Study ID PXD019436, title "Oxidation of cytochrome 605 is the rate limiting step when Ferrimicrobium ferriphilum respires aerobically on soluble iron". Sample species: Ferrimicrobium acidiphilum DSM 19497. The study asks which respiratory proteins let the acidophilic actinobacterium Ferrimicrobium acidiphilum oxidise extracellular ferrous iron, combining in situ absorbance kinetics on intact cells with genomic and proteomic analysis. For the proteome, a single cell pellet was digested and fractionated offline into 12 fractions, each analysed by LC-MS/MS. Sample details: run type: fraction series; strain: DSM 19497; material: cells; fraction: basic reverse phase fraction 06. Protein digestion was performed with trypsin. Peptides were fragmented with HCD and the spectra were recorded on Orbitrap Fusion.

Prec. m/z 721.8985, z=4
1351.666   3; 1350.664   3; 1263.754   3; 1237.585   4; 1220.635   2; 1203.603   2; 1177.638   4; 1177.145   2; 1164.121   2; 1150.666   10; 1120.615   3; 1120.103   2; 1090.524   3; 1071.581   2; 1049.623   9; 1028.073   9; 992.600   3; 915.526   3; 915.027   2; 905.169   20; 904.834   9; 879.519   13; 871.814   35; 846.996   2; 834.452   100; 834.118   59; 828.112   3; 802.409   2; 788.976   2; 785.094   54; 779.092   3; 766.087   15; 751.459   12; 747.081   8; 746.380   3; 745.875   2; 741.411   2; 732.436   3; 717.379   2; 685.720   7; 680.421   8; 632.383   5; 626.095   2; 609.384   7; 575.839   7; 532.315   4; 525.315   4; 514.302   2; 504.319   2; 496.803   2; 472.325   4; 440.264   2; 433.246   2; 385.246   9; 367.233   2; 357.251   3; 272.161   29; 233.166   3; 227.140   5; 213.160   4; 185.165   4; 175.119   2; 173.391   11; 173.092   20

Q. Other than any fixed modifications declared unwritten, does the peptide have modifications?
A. No, none to report.

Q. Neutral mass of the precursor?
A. 2883.565 Da = 4 × (m/z − 1.00728).

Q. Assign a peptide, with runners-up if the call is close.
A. TAVLFGGPSPEHDISILTGLQAAHALLR 99%

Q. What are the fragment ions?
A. 175.119 y1; 472.325 y4; 609.384 y5; 680.421 y6; 751.459 y7; 879.519 y8; 440.264 y8(2+); 992.600 y9; 496.803 y9(2+); 1049.623 y10; 525.315 y10(2+); 1150.666 y11; 575.839 y11(2+); 1263.754 y12; 632.383 y12(2+); 732.436 y14(2+); 788.976 y15(2+); 915.027 y17(2+); 1028.073 y19(2+); 685.720 y19(3+); 1071.581 y20(2+); 747.081 y21(3+); 766.087 y22(3+); 1177.145 y23(2+); 785.094 y23(3+); 834.118 y24(3+); 871.814 y25(3+); 904.834 y26(3+); 173.092 b2; 272.161 b3; 385.246 b4; 532.315 b5; 367.233 b4-18; 514.302 b5-18; 745.875 b15-18(2+); 802.409 b16-18(2+); 357.251 a4; 504.319 a5; 185.165 int(VL-28); 213.160 int(VL); 746.380 b15-18(2+) 13C; 834.452 y24(3+) 13C; 905.169 y26(3+) 13C; 915.526 y17(2+) 13C; 1177.638 y23(2+) 13C

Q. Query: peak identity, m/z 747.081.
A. At m/z 747.081 the ion is y21(3+), which denotes the last 21 residues (PSPEHDISILTGLQAAHALLR), charge 3+.